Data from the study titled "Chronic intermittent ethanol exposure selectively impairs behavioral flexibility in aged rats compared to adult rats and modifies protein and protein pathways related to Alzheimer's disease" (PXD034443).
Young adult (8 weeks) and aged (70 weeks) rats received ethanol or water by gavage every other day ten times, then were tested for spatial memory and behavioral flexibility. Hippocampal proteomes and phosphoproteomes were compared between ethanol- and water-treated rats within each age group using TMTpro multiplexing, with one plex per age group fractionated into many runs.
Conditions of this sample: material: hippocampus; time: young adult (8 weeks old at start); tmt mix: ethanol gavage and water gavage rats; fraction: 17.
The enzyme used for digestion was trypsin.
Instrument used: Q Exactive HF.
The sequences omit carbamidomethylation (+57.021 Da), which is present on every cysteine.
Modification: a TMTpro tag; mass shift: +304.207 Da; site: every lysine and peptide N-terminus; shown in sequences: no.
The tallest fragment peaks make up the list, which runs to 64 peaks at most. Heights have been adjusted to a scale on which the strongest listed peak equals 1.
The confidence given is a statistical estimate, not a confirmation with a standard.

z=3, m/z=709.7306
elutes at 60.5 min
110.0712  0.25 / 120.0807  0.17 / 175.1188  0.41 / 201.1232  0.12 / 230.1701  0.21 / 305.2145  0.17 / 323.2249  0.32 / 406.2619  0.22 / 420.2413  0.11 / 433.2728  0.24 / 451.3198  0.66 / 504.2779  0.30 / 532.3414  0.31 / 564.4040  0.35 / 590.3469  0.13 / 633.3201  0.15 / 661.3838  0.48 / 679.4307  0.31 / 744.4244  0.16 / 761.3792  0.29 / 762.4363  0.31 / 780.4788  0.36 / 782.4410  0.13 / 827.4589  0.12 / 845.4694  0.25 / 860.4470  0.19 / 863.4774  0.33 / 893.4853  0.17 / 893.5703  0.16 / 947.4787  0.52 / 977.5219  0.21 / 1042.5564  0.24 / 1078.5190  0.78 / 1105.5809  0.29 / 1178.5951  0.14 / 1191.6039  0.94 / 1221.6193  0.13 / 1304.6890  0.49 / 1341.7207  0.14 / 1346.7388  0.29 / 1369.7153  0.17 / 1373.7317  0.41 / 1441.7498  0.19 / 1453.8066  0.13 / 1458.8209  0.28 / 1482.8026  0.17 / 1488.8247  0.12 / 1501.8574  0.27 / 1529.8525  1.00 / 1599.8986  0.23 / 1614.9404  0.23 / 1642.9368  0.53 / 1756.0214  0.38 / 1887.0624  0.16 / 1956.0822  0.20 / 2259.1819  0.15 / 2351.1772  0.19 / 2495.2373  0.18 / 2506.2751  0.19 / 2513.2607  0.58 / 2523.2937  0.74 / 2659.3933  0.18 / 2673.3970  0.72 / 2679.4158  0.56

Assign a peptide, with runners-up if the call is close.
1. QVETTNQELTDLK (99%)

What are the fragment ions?
y1 +K 451.3198
y2 +L 564.4040
y3 +D 679.4307
y4 +T 780.4788
y5 +L 893.5703
b1 +Q 433.2728
b2 +V 532.3414
b3 +E 661.3838
b4 +T 762.4363
b5 +T 863.4774
b6 +N 977.5219
b7 +Q 1105.5809
b4-H2O 744.4244
b5-H2O 845.4694
tag ion 305.2145

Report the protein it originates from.
A-kinase anchoring protein 9 (Akap9, A0A0G2K548), residues 2365 to 2377.